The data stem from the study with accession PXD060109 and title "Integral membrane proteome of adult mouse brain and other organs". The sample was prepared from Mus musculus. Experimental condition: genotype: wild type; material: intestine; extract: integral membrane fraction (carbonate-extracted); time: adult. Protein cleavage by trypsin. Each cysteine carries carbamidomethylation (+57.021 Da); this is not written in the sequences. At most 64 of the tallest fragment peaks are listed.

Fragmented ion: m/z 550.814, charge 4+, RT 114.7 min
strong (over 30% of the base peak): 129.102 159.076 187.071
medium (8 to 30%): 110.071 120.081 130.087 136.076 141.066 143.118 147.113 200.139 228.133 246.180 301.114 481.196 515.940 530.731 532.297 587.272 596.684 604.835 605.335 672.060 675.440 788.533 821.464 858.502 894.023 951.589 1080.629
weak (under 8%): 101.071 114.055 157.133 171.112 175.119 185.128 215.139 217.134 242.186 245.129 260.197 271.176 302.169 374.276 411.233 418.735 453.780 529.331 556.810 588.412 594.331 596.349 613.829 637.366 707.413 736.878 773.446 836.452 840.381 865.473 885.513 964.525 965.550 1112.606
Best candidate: DAGGIAGLKSHLEYLSTLKVK (99%)
Mods: none
Calculated monoisotopic mass: 2199.2263 Da
Explained intensity: 61%
Bonds covered: 12 of 20
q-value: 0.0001
From protein: Amino acid transporter heavy chain SLC3A2 (Slc3a2, P10852)
Measured neutral mass: 2199.227 Da
Residues the ladder does not order: D1-A2, G7-L8, K9-L12, Y14-L15, T17-L18
Fragment annotation: 110.07 -> imm H; 129.10 -> y1-18; 130.09 -> y1-17; 136.08 -> imm Y; 143.12 -> int. GI-28; 147.11 -> y1; 157.13 -> int. IA-28; 159.08 -> a2; 171.11 -> int. GI; 185.13 -> int. IA; 187.07 -> b2; 215.14 -> int. TL; 228.13 -> int. GGI; 242.19 -> int. LK; 246.18 -> y2; 301.11 -> b4; 302.17 -> int. LST; 374.28 -> y3; 588.41 -> y5; 596.35 -> y16(3+); 672.06 -> y19(3+); 675.44 -> y6; 773.45 -> y13(2+); 858.50 -> y15(2+); 885.51 -> y16-17(2+); 894.02 -> y16(2+); 951.59 -> y8; 1080.63 -> y9